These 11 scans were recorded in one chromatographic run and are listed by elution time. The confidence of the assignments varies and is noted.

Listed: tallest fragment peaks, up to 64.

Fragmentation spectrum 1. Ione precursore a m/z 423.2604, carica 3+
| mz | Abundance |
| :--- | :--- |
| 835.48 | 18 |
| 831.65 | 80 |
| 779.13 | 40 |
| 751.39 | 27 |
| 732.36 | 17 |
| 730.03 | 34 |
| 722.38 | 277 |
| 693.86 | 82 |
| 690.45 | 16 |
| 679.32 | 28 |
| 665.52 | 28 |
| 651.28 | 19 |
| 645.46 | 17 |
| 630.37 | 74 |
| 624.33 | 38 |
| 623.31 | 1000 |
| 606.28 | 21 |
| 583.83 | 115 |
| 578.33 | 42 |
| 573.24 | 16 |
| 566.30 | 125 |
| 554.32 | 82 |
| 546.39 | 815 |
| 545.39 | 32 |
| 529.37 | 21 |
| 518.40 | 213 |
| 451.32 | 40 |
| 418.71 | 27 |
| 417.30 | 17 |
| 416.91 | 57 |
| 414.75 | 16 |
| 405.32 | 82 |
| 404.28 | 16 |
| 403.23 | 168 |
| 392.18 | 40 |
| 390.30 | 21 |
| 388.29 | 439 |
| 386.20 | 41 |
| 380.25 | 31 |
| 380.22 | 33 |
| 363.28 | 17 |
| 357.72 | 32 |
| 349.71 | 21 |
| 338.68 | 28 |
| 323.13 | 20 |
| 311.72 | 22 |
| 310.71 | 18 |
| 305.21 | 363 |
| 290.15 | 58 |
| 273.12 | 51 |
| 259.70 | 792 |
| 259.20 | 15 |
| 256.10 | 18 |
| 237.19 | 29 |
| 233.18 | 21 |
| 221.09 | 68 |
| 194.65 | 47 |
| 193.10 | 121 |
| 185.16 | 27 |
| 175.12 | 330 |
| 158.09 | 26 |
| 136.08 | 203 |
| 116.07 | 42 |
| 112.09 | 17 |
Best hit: K[TMTpro]LVGYLDR - 0.90; [TMTpro]-KLVGYLDR - 0.05
Localization is not certain.
PTMs: a TMTpro tag on K1; From protein: Prosaposin (PSAP, P07602)
Peak identities under the best match: 623.31 = y(5) | 546.39 = b(2) | 305.21 = intact tag | 175.12 = y(1) | 722.38 = y(6) | 518.40 = a(2) | 136.08 = imm(Y) | 403.23 = y(3) | 566.30 = y(4) | 193.10 = internal-GY-CO | 405.32 = a(1) | 221.09 = internal-GY | 290.15 = y(2) | 273.12 = y(2)-NH3 | 386.20 = y(3)-NH3 | 392.18 = internal-YLD | 158.09 = y(1)-NH3 | 606.28 = y(5)-NH3 | 529.37 = b(2)-NH3 | 645.46 = b(3) | 112.09 = imm(R-NH3)

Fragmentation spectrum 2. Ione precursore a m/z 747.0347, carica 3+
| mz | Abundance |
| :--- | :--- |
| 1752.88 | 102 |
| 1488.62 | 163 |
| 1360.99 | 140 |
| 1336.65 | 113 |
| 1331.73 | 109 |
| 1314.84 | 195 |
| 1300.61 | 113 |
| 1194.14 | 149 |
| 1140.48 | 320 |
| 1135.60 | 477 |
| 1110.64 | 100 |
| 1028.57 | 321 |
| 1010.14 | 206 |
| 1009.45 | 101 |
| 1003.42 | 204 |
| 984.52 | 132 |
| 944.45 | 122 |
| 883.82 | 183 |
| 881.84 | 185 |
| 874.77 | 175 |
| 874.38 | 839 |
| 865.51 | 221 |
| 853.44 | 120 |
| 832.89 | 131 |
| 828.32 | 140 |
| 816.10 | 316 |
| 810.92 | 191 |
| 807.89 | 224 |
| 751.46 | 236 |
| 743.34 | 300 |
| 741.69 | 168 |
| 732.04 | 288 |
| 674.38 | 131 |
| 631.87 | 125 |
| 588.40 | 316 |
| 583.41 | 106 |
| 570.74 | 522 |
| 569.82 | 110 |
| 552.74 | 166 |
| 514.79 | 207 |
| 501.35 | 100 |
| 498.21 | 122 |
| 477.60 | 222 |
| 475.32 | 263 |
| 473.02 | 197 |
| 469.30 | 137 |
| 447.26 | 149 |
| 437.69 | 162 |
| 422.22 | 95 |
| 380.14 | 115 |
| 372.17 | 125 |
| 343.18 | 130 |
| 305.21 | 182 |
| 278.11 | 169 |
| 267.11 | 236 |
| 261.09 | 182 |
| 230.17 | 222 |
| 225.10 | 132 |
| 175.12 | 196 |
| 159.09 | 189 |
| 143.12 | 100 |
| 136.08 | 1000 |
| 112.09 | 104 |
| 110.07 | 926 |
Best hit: [TMTpro]-IGLYNYAHEMTHGASDR - 0.99
PTMs: a TMTpro tag on the N-terminus; From protein: Nck-associated protein 1 (NCKAP1, Q9Y2A7)
Peak identities: 136.08 = imm(Y) | 110.07 = imm(H) | 874.38 = y(8) | 570.74 = y(10)++ | 1028.57 = b(6) | 1140.48 = y(10) | 588.40 = b(3) | 743.34 = y(7) | 475.32 = b(2) | 267.11 = internal-HE | 751.46 = b(4) | 865.51 = b(5) | 1003.42 = y(9) | 175.12 = y(1) | 305.21 = intact tag | 278.11 = internal-YN | 1488.62 = y(13) | 437.69 = y(8)++ | 372.17 = y(7)++ | 112.09 = imm(R-NH3)

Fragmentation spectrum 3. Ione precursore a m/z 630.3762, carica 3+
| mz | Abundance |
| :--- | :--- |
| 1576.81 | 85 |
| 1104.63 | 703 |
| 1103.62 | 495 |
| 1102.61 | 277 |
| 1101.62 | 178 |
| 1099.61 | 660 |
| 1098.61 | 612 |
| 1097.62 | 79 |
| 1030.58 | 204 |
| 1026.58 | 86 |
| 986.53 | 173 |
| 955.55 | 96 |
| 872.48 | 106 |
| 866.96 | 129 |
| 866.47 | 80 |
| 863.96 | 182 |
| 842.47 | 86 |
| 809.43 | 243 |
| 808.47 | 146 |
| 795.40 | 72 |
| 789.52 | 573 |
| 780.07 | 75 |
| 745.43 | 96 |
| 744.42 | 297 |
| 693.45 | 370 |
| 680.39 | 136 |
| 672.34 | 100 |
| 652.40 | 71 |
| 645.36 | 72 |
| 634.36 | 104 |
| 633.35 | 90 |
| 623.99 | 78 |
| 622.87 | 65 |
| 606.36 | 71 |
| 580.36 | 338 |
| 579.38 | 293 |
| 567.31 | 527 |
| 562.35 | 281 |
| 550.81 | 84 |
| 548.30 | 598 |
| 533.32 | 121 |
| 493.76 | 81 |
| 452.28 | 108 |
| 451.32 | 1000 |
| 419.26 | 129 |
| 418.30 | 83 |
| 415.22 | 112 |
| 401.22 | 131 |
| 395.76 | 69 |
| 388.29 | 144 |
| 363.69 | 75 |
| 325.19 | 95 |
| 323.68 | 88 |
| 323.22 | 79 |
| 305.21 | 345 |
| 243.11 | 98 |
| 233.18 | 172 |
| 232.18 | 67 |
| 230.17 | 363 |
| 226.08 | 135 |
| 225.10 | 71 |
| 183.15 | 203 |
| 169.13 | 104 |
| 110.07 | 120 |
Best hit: [TMTpro]-NEPVQNLPIQK[TMTpro] selected as M+1 - 0.99
PTMs: a TMTpro tag on the N-terminus and a TMTpro tag on K11; From protein: Phospholipase D1 (PLD1, Q13393)
Peak identities: 451.32 = y(1) | 1099.61 = b(7) | 548.30 = b(2) | 789.52 = y(4) | 305.21 = intact tag | 744.42 = b(4) | 579.38 = y(2) | 562.35 = y(2)-NH3 | 986.53 = b(6) | 419.26 = b(1) | 872.48 = b(5) | 325.19 = internal-PVQ | 645.36 = b(3)

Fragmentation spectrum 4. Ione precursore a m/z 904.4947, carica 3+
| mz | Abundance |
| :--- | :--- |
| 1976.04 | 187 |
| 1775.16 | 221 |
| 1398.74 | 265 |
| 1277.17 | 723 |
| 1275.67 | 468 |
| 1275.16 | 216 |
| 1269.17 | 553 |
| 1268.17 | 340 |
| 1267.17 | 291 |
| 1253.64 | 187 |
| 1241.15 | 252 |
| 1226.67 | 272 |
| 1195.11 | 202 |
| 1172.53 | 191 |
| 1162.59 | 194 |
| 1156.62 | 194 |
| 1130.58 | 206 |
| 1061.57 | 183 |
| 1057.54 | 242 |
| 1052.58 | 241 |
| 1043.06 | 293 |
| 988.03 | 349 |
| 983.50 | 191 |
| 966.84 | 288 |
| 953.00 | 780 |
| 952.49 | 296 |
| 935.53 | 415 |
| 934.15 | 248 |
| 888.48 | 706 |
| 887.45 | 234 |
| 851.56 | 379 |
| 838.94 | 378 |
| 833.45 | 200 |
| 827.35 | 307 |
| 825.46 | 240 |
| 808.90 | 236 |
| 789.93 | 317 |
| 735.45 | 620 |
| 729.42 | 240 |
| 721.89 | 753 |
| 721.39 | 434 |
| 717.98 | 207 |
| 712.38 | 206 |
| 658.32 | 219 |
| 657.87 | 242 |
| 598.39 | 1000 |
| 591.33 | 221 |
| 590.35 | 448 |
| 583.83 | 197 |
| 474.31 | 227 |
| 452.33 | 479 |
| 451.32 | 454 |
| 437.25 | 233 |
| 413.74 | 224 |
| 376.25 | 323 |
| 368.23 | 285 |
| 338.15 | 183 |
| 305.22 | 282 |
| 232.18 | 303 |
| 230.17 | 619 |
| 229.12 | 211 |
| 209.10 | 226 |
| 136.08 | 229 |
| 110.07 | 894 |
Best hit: [TMTpro]-AVDRPMLPQEYAVEAHFK[TMTpro] selected as M+2 - 0.45; [TMTpro]-AVDRPMLPQ[Deamidated]EYAVEAHFK[TMTpro] selected as M+1 - 0.40
The 1 Da shift has two readings: isotope or deamidation.
From protein: Arf-GAP with dual PH domain-containing protein 1 (ADAP1, O75689)
Peak identities under the best match: 598.39 = y(2) | 110.07 = imm(H) | 953.00 = b(14)++ isotope | 721.89 = b(10)++ isotope | 735.45 = y(3) | 451.32 = y(1) | 590.35 = b(3) | 721.39 = b(10)++ | 935.53 = y(5) | 988.03 = b(15)++ | 376.25 = b(1) | 952.49 = b(14)++ | 368.23 = y(3)++ | 305.22 = intact tag | 729.42 = b(4)-NH3 | 136.08 = imm(Y) | 413.74 = b(5)-NH3++ | 712.38 = b(10)-H2O++ | 583.83 = b(8)-H2O++ | 338.15 = internal-EAH

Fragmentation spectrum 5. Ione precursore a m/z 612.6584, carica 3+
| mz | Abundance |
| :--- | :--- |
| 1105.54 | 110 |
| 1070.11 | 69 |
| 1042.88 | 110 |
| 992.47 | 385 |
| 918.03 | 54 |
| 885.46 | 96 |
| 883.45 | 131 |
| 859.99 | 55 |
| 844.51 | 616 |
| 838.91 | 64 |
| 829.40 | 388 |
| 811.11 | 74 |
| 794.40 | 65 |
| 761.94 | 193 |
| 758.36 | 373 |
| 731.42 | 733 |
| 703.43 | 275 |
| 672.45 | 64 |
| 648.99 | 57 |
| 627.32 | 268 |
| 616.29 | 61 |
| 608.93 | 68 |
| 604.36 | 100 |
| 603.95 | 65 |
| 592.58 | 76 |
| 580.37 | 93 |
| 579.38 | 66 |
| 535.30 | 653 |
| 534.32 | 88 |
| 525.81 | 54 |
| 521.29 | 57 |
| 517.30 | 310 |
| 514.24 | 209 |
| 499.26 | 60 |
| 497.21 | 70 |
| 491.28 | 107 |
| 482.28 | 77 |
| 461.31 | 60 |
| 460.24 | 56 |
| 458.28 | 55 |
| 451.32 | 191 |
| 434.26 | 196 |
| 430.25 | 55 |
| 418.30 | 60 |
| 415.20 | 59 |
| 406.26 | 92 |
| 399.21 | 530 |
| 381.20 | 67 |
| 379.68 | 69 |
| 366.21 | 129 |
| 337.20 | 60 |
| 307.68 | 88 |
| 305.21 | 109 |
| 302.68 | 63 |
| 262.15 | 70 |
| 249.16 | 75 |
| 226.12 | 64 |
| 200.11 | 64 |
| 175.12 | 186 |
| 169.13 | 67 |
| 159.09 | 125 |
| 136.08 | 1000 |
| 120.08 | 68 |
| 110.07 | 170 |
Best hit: [TMTpro]-Q[Deamidated]TPVLYAMLDHSR - 0.99
PTMs: a TMTpro tag on the N-terminus and deamidation on Q1; From protein: Myelin protein P0 (MPZ, P25189)
Peak identities: 136.08 = imm(Y) | 731.42 = b(4) | 535.30 = b(2) | 844.51 = b(5) | 399.21 = y(3) | 829.40 = y(7) | 992.47 = y(8) | 758.36 = y(6) | 517.30 = b(2)-H2O | 703.43 = a(4) | 627.32 = y(5) | 514.24 = y(4) | 434.26 = b(1) | 175.12 = y(1) | 110.07 = imm(H) | 1105.54 = y(9) | 305.21 = intact tag | 604.36 = a(3) | 406.26 = a(1) | 497.21 = y(4)-NH3 | 262.15 = y(2) | 379.68 = y(6)++ | 381.20 = y(3)-H2O | 200.11 = y(3)++ | 415.20 = y(7)++

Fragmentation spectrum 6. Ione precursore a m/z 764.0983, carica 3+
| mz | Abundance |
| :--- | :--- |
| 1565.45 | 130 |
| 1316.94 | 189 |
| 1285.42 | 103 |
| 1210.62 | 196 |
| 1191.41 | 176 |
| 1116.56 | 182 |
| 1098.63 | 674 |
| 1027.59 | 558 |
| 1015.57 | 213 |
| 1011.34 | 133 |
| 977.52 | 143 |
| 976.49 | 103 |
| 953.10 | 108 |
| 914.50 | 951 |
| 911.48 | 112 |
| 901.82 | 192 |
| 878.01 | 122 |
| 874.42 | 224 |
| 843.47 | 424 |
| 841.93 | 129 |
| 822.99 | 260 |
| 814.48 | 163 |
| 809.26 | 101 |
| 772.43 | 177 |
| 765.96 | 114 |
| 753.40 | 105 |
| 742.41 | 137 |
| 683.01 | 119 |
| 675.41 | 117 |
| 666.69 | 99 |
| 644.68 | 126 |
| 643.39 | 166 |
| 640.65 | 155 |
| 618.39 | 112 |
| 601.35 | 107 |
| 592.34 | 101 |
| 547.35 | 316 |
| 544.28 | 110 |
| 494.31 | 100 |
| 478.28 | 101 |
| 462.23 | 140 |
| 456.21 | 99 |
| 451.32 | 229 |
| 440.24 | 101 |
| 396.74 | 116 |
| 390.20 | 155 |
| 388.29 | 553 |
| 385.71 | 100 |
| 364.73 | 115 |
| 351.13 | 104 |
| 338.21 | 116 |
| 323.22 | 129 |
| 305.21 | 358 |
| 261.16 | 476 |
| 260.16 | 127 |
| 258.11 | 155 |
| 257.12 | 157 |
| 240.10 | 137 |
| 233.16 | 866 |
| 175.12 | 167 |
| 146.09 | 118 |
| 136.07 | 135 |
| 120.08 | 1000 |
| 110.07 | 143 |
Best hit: FLEQQNK[TMTpro]ALAAELNQLR - 0.99
PTMs: a TMTpro tag on K7; From protein: Glial fibrillary acidic protein (GFAP, P14136)
Peak identities: 120.08 = imm(F) | 914.50 = y(8) | 233.16 = a(2) | 1098.63 = y(10) | 1027.59 = y(9) | 261.16 = b(2) | 843.47 = y(7) | 305.21 = intact tag | 547.35 = internal-NK[TMTpro] | 822.99 = y(12)++ | 1015.57 = y(15)++ | 772.43 = y(6) | 175.12 = y(1) | 643.39 = y(5) | 814.48 = y(12)-NH3++ | 257.12 = internal-QQ | 390.20 = b(3) | 878.01 = y(13)-H2O++ | 675.41 = internal-QNK[TMTpro] | 765.96 = y(11)++ | 618.39 = internal-NK[TMTpro]A

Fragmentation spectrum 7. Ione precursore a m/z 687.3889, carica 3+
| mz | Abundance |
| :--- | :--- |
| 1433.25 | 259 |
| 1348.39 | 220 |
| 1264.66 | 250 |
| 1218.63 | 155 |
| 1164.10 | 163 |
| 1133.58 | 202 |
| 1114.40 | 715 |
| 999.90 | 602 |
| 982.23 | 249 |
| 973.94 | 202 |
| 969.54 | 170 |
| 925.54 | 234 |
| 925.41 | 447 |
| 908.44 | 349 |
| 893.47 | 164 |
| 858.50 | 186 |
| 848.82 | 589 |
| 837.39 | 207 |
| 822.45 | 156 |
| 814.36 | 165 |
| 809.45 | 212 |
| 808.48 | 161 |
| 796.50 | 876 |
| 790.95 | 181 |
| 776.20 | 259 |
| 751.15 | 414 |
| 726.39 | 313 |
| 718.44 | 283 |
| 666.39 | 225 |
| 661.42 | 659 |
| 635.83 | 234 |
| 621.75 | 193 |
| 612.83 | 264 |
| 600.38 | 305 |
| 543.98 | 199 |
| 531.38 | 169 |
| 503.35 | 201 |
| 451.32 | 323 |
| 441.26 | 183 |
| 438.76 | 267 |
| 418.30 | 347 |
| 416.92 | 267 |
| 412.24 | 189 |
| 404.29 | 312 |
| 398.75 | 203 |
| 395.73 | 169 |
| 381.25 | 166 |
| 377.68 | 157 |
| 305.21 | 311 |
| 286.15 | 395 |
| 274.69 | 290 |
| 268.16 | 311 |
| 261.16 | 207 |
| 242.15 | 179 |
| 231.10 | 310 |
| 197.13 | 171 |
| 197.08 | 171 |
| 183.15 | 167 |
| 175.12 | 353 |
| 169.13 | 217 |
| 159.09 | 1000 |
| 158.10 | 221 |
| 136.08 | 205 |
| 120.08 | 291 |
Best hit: [TMTpro]-VVSAGWTEEPVALIQR selected as M+1 - 0.99
PTMs: a TMTpro tag on the N-terminus; From protein: Lysosomal-trafficking regulator (LYST, Q99698)
Peak identities: 159.09 = imm(W) | 796.50 = y(7) | 661.42 = b(4) | 286.15 = y(2)-NH3 | 175.12 = y(1) | 726.39 = y(13)-H2O++ | 404.29 = b(1) | 268.16 = internal-PVA | 305.21 = intact tag | 600.38 = y(5) | 718.44 = b(5) | 925.54 = y(8) | 158.10 = y(1)-NH3 | 398.75 = y(7)++ | 503.35 = b(2) | 381.25 = internal-PVAL

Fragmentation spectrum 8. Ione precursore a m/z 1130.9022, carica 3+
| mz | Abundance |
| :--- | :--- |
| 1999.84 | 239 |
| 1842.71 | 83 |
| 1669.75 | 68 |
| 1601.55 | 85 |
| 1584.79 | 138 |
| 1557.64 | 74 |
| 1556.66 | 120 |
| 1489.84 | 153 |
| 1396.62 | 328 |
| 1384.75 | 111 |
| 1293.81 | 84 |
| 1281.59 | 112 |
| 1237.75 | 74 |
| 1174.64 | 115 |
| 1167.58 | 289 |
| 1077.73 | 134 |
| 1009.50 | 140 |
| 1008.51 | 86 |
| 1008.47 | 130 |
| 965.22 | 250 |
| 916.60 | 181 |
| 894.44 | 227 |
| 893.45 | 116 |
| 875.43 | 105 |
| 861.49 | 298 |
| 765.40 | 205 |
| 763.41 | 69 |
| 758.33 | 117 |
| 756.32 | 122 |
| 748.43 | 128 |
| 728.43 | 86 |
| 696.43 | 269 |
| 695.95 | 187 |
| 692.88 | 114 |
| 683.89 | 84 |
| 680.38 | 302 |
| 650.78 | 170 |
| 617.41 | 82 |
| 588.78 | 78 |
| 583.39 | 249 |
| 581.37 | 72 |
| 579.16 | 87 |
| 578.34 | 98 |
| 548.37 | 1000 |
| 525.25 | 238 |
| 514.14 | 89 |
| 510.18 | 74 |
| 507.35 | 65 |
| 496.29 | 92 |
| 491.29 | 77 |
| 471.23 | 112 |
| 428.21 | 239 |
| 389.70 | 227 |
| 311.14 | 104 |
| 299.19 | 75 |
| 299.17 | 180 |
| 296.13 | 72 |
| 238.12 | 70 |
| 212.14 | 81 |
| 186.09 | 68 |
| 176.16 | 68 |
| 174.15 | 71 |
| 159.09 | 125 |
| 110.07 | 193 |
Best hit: [TMTpro]-WSWEDWSDC[Carbamidomethyl]LSQDPESPK[TMTpro]PK[TMTpro] selected as M+1 - 0.99
PTMs: a TMTpro tag on the N-terminus, carbamidomethylation on C9, a TMTpro tag on K18 and a TMTpro tag on K20; From protein: Nuclear cap-binding protein subunit 1 (NCBP1, Q09161)
Peak identities: 548.37 = y(2) | 1396.62 = b(8) | 1999.84 = b(13) | 1077.73 = y(4) | 1008.47 = b(5) | 159.09 = imm(W) | 1556.66 = b(9) | 893.45 = b(4) | 1281.59 = b(7) | 875.43 = b(4)-H2O | 578.34 = b(2) | 1293.81 = y(6) | 491.29 = b(1) | 1669.75 = b(10)

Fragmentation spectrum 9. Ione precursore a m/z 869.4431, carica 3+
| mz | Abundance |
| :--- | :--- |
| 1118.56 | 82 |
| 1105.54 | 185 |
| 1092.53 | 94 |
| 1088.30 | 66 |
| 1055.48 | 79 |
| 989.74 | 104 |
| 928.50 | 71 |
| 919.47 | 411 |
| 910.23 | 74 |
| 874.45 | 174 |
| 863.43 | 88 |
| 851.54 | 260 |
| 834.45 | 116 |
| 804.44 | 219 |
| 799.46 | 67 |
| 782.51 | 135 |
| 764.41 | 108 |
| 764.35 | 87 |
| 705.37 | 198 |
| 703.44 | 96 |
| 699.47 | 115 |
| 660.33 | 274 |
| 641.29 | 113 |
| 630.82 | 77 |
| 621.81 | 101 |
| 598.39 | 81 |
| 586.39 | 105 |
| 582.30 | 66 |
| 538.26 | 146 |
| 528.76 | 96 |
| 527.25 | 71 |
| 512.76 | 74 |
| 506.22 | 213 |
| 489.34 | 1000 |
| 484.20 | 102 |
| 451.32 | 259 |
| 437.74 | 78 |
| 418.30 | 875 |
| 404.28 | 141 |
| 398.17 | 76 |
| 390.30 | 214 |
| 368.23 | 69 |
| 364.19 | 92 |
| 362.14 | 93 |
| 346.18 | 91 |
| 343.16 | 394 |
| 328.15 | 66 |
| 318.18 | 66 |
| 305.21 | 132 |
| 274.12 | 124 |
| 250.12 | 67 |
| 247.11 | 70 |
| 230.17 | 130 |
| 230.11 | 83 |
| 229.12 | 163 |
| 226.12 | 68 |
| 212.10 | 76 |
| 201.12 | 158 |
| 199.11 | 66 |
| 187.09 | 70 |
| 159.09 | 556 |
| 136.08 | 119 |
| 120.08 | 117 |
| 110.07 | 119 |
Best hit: [TMTpro]-DGDLVDWWTQQSASNFK[TMTpro] selected as M+1 - 0.90
PTMs: a TMTpro tag on the N-terminus and a TMTpro tag on K17; From protein: Neprilysin (MME, P08473)
Peak identities: 159.09 = imm(W) | 919.47 = b(6) | 451.32 = y(1) | 804.44 = b(5) | 705.37 = b(4) | 1105.54 = b(7) | 305.21 = intact tag | 120.08 = imm(F) | 863.43 = parent-NH3+++ | 598.39 = y(2) | 799.46 = y(4)

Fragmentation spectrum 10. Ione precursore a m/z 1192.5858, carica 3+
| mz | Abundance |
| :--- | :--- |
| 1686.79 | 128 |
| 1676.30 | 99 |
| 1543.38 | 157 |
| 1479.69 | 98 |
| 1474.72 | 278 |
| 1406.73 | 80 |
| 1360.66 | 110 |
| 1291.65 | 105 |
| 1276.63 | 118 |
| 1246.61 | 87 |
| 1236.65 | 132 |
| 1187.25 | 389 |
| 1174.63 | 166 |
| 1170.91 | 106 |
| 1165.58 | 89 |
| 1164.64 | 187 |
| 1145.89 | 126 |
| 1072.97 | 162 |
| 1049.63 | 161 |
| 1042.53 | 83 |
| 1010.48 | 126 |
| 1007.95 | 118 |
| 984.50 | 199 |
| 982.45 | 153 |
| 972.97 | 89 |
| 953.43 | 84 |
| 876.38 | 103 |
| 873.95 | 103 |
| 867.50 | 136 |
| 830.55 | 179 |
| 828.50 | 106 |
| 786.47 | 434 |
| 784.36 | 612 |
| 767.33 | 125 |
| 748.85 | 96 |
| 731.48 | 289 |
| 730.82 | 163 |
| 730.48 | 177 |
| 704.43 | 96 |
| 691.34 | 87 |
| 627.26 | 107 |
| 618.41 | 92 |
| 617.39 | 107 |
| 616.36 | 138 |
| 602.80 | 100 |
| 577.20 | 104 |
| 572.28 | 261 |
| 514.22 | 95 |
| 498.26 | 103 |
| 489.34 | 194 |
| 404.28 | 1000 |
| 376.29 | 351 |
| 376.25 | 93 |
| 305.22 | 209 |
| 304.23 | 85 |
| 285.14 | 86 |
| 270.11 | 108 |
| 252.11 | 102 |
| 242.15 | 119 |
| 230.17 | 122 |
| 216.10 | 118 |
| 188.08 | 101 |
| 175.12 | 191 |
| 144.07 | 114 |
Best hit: [TMTpro]-VPDGLPSALEQLYM[Oxidation]EHNNVYTVPDSYFR selected as M+1 - 0.65; [TMTpro]-VPDGLP[Oxidation]SALEQLYMEHNNVYTVPDSYFR selected as M+1 - 0.25; none of these - 0.10
Localization is not certain.
From protein: Fibromodulin (FMOD, Q06828)
Peak identities under the best match: 404.28 = b(1) | 784.36 = y(6) | 786.47 = b(5) | 376.29 = a(1) | 572.28 = y(4) | 175.12 = y(1) | 616.36 = b(3) | 767.33 = y(6)-NH3 | 270.11 = internal-PDG | 1170.91 = parent-CH4SO+++ | 498.26 = internal-PSALE | 1246.61 = y(10)

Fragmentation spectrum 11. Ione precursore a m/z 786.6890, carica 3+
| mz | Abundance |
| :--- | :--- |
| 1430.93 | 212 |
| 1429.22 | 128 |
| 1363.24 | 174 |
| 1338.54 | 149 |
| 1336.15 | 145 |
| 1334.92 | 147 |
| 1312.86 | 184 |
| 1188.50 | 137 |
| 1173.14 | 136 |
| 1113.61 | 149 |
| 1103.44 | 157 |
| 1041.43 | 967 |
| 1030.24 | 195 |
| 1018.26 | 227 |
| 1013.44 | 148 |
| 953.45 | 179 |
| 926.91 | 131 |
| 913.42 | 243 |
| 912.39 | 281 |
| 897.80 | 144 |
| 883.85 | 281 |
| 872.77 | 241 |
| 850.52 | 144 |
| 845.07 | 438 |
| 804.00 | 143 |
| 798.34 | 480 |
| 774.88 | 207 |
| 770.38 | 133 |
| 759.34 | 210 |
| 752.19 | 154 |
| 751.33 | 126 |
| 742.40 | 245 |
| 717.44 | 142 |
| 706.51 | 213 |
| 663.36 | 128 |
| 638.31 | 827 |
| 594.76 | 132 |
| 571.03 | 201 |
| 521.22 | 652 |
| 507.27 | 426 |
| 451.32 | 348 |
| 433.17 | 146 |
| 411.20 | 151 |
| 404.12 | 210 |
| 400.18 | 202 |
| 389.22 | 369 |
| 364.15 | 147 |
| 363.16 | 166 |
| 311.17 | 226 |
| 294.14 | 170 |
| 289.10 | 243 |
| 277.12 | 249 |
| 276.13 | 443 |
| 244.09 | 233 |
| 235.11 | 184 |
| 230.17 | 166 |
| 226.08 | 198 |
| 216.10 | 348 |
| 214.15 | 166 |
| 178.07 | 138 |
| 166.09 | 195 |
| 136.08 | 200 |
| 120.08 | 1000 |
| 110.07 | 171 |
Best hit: [TMTpro]-DSMC[Carbamidomethyl]NEFSQIFQLC[Carbamidomethyl]QF - 0.99
PTMs: a TMTpro tag on the N-terminus, carbamidomethylation on C4 and carbamidomethylation on C14; From protein: Exportin-1 (XPO1, O14980)
Peak identities: 120.08 = imm(F) | 1041.43 = b(6) | 638.31 = b(3) | 798.34 = b(4) | 276.13 = y(2)-H2O | 507.27 = b(2) | 389.22 = internal-QIF | 912.39 = b(5) | 277.12 = y(2)-NH3 | 404.12 = internal-C[Carbamidomethyl]NE | 166.09 = y(1) | 294.14 = y(2) | 363.16 = internal-FSQ | 364.15 = internal-EFS | 1188.50 = b(7)

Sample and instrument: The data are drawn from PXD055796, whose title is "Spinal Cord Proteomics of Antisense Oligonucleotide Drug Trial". The sample was obtained from Homo sapiens. The sample: run type: fraction series; material: spinal cord tissue; extract: high-pH reversed-phase peptide fraction; fraction: 87. Protease used: trypsin. Mass spectrometer Orbitrap Astral, fragmentation HCD.